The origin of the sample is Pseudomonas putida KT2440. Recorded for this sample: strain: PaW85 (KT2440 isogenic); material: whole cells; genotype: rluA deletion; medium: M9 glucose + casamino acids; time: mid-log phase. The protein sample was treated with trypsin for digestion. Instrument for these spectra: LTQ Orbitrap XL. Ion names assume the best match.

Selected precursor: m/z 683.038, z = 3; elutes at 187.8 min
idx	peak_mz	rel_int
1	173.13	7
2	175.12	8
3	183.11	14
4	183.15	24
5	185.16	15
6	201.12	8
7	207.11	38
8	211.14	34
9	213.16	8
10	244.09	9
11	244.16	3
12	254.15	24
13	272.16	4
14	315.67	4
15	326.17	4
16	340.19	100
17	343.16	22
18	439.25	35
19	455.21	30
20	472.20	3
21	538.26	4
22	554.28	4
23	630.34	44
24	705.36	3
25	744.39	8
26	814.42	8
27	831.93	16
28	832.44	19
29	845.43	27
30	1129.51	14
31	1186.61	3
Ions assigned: a2+ 173.13 | y1+ 175.12 | b2-H2O+ 183.11 | b2+ 201.12 | a3+ 244.16 | b3-H2O+ 254.15 | b3+ 272.16 | y5++ 315.67 | internal IPE 340.19 | y5+ 630.34 | internal PEHLDL 705.36 | b15-H2O++ 814.42 | y14++ 831.93 | y14++ isotope 832.44 | y7+ 845.43 | y10+ 1186.61
Rank 1: LSAIPEHLDLITNPMLNR (90%)
Theoretical neutral mass: 2046.0932 Da
Share of listed intensity explained: 54%
Bond coverage: 7 of 17
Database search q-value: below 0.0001
Neutral mass: 2046.092 Da
Residues whose order the peaks leave open: L1-S2, P5-L8, D9-I11, T12-N13, P14-N17